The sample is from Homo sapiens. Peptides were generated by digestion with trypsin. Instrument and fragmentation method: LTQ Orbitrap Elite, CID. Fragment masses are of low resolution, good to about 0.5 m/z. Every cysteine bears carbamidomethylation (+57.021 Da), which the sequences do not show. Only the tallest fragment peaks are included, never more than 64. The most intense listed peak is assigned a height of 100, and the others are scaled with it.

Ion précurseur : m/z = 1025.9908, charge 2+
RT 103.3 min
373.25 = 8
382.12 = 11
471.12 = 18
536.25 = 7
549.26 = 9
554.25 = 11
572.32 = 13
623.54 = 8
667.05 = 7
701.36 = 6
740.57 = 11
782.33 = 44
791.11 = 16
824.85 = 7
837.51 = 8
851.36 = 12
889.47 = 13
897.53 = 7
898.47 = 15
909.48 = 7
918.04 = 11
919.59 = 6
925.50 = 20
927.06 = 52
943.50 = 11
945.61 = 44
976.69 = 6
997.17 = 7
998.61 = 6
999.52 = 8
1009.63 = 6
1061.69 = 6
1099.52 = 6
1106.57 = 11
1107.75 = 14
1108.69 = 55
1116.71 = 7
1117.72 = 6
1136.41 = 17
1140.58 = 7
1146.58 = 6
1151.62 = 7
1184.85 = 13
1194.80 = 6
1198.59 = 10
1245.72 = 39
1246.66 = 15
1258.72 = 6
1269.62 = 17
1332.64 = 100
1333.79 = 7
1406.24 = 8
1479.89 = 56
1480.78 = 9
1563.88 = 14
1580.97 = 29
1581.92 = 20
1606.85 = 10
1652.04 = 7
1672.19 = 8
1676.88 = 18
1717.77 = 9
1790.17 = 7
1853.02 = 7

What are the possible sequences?
(fo)-AVGSGATFSHYYYMILSR - probable, 85%

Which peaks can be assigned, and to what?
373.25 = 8 none
382.12 = 11 b5-H2O
471.12 = 18 b6
536.25 = 7 none
549.26 = 9 none
554.25 = 11 b7-H2O
572.32 = 13 b7
623.54 = 8 y9^2+
667.05 = 7 y10^2+
701.36 = 6 b8-H2O
740.57 = 11 y11^2+
782.33 = 44 y6 or b14^2+
791.11 = 16 y12^2+
824.85 = 7 none
837.51 = 8 none
851.36 = 12 none
889.47 = 13 none
897.53 = 7 none
898.47 = 15 y15^2+
909.48 = 7 none
918.04 = 11 y16-H2O^2+
919.59 = 6 none
925.50 = 20 b10-H2O
927.06 = 52 y16^2+
943.50 = 11 b10
945.61 = 44 y7
976.69 = 6 y17^2+
997.17 = 7 none
998.61 = 6 none
999.52 = 8 none
1009.63 = 6 none
1061.69 = 6 none
1099.52 = 6 none
1106.57 = 11 b11
1107.75 = 14 none
1108.69 = 55 y8
1116.71 = 7 none
1117.72 = 6 none
1136.41 = 17 none
1140.58 = 7 none
1146.58 = 6 none
1151.62 = 7 none
1184.85 = 13 none
1194.80 = 6 none
1198.59 = 10 none
1245.72 = 39 y9
1246.66 = 15 y9 iso1
1258.72 = 6 none
1269.62 = 17 b12
1332.64 = 100 y10
1333.79 = 7 y10 iso1
1406.24 = 8 none
1479.89 = 56 y11
1480.78 = 9 y11 iso1
1563.88 = 14 b14 or y12-NH3
1580.97 = 29 y12
1581.92 = 20 y12 iso1
1606.85 = 10 none
1652.04 = 7 y13
1672.19 = 8 none
1676.88 = 18 b15
1717.77 = 9 none
1790.17 = 7 b16
1853.02 = 7 y16

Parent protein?
Complement C4-A (C4A, P0C0L4), residues 495 to 512; it is shared, with other genes numbering 1.